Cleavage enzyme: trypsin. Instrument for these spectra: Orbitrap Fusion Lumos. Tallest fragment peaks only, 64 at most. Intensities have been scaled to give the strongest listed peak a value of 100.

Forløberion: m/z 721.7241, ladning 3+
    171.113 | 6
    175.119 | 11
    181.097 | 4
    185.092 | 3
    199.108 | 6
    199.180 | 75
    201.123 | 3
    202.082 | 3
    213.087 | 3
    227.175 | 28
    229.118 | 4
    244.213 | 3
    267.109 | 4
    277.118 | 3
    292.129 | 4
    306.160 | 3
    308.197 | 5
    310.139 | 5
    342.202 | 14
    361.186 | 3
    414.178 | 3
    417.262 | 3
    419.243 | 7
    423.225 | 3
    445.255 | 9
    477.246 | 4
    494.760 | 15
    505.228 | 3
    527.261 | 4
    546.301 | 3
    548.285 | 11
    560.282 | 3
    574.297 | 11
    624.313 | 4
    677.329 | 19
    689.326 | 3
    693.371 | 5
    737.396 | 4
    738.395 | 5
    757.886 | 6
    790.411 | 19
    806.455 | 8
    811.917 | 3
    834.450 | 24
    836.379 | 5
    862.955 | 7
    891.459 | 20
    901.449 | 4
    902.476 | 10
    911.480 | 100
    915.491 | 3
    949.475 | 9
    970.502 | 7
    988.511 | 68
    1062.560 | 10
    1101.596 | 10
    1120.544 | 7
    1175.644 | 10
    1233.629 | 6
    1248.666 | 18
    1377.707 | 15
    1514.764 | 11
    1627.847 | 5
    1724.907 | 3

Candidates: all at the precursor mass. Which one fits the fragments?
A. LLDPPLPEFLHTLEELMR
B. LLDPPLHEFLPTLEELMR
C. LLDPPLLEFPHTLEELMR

Which one? B, LLDPPLHEFLPTLEELMR.

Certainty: 99%
Assigned peaks:
- int. PT-CO, 171.113
- y1+, 175.119
- int. PT-H2O, 181.097
- int. DP-CO, 185.092
- int. PT, 199.108
- a2+, 199.180
- int. LD-CO, 201.123
- int. DP, 213.087
- b2+, 227.175
- int. LD, 229.118
- int. HE, 267.109
- int. EF, 277.118
- y2+, 306.160
- int. PPL, 308.197
- int. DPP, 310.139
- b3+, 342.202
- int. HEF, 414.178
- y3+, 419.243
- int. LDPP, 423.225
- int. PPLH, 445.255
- int. PLHE, 477.246
- y8++, 494.760
- int. LHEF, 527.261
- y4+, 548.285
- int. PPLHE, 574.297
- int. PLHEF, 624.313
- y5+, 677.329
- int. PLHEFL, 737.396
- y12++, 757.886
- y6+, 790.411
- y14++, 862.955
- y7+, 891.459
- y15-H2O++, 902.476
- y15++, 911.480
- b8+, 915.491
- y8-H2O+, 970.502
- y8+, 988.511
- b9+, 1062.560
- y9+, 1101.596
- b10+, 1175.644
- y10+, 1248.666
- y11+, 1377.707
- y12+, 1514.764
- y13+, 1627.847
- y14+, 1724.907